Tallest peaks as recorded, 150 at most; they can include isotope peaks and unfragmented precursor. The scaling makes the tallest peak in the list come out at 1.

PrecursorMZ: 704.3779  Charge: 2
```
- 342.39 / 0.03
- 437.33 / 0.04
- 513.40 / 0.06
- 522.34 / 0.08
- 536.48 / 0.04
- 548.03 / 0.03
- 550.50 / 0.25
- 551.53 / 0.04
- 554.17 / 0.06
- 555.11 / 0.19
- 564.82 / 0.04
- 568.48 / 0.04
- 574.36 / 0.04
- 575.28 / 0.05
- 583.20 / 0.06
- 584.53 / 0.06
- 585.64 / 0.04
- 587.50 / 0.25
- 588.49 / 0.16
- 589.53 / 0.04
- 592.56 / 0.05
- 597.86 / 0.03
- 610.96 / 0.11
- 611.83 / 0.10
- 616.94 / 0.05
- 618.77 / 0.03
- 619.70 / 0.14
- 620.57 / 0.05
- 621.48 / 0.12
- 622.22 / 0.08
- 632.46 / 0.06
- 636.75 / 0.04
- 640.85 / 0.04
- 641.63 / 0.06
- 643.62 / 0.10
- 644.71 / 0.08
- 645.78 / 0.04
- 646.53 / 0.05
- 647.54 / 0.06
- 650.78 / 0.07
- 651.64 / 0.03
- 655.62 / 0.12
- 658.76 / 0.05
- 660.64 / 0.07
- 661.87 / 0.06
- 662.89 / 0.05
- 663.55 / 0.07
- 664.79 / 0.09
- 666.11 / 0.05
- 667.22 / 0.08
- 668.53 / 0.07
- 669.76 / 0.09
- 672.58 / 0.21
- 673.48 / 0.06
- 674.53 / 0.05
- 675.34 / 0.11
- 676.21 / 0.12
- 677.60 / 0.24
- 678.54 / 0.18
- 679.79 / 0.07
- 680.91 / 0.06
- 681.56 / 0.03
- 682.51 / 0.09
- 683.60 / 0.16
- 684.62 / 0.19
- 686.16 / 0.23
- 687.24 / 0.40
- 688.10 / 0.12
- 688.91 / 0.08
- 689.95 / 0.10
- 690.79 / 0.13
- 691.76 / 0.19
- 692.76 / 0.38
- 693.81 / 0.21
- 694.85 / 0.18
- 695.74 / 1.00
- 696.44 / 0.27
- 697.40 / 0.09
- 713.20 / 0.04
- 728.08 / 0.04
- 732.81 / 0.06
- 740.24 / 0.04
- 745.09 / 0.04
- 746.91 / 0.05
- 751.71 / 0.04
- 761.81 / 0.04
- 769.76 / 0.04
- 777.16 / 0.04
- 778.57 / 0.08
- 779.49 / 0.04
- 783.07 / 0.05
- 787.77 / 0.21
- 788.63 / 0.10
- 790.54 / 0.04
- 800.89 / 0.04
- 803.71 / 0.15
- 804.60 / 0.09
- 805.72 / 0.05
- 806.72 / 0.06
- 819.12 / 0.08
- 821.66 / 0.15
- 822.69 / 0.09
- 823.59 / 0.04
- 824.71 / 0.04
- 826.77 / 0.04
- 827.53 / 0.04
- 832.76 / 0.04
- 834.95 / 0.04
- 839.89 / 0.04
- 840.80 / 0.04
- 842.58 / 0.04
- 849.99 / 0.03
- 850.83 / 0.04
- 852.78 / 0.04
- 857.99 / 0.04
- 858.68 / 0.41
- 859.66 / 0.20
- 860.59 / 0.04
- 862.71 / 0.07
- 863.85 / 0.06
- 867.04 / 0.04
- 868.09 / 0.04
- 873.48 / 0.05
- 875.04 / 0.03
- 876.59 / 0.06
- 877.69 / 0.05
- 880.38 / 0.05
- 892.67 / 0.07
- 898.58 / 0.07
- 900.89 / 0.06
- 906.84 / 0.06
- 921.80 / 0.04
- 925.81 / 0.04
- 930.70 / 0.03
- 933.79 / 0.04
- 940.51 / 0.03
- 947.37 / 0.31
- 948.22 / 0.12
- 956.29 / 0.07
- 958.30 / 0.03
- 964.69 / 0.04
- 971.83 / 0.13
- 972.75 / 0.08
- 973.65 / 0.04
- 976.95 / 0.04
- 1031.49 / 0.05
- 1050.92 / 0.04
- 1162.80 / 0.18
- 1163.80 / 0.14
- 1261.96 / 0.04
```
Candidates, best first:
- VAEHLASLPEDVK - almost certain, 98%
Modifications: none
Chemical formula: C62H102N16O21
Source protein: Nucleosome assembly protein (SELMODRAFT_443393, D8S0Z8)
Species: Selaginella moellendorffii
Assigned peaks: 437.33 [b4], 550.50 [b5], 551.53 [b5 isotope], 555.11 [y10++], 587.50 [y5], 619.70 [y11++], 621.48 [b6], 695.74 [precursor-H2O++], 803.71 [b8-H2O], 804.60 [b8-H2O isotope], 821.66 [b8], 822.69 [b8 isotope], 858.68 [y8], 859.66 [y8 isotope], 971.83 [y9], 972.75 [y9 isotope], 1162.80 [b11], 1163.80 [b11 isotope]

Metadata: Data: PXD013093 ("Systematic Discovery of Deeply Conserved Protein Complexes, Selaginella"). This one is from Selaginella moellendorffii. Recorded for this sample: run type: fraction series; material: green tissue; extract: native protein extract, size exclusion chromatography; fraction: SEC fraction 20. Proteins were cut into peptides with trypsin. Mass spectrometer: Orbitrap Fusion Lumos. Low-resolution MS/MS; allow 0.5 m/z on fragment masses.